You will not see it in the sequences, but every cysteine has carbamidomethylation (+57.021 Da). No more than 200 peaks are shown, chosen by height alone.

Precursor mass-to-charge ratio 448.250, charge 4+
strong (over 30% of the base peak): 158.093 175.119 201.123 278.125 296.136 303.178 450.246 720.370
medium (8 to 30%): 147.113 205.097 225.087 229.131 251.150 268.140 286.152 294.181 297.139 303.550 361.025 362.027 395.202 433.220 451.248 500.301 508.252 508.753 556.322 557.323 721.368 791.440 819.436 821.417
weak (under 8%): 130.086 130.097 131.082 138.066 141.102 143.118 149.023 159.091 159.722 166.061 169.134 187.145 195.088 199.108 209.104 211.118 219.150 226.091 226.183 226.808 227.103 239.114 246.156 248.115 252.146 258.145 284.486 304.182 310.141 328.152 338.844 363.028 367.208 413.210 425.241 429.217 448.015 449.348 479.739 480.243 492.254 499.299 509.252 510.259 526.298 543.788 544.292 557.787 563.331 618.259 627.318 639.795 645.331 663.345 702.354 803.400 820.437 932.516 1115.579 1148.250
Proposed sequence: SAHPVLDTHGVIIFGAR
Estimated confidence: 98%
Matched intensity: 65%
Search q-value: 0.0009
Source protein: Collagen alpha-2(XI) chain (COL11A2, A0A9L0SVZ6)
Protein positions: 178-194
Species: Equus caballus
Residues whose order the peaks leave open: S1-H3, P4-V5, L6-D7
What each peak is: 303.178 is y3, 450.246 is y4, 296.136 is b3, 175.119 is y1, 278.125 is b3-H2O, 720.370 is b7, 158.093 is y1-NH3, 508.252 is b10^2, 286.152 is y3-NH3, 451.248 is y4 M+1, 821.417 is b8, 205.097 is int(FG), 508.753 is b10^2 M+1, 297.139 is b3 M+1, 433.220 is y4-NH3, 721.368 is b7 M+1, 268.140 is a3, 395.202 is int(THGV), 229.131 is y2-NH3, 239.114 is int(TH), 304.182 is y3 M+1, 663.345 is int(PVLDTH), 209.104 is int(AH), 246.156 is y2, 563.331 is y5, 557.787 is b11^2, 479.739 is b9^2, 803.400 is b8-H2O, 492.254 is b5, 480.243 is b9^2 M+1, 702.354 is b7-H2O, 425.241 is int(PVLD), 195.088 is int(HG), 131.082 is a2, 509.252 is b10^2 M+2, 211.118 is int(TH-CO)

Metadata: Sample source (organism): Equus caballus. Sample conditions: material: dentin. For digestion, trypsin was used. Instrument | Q Exactive HF.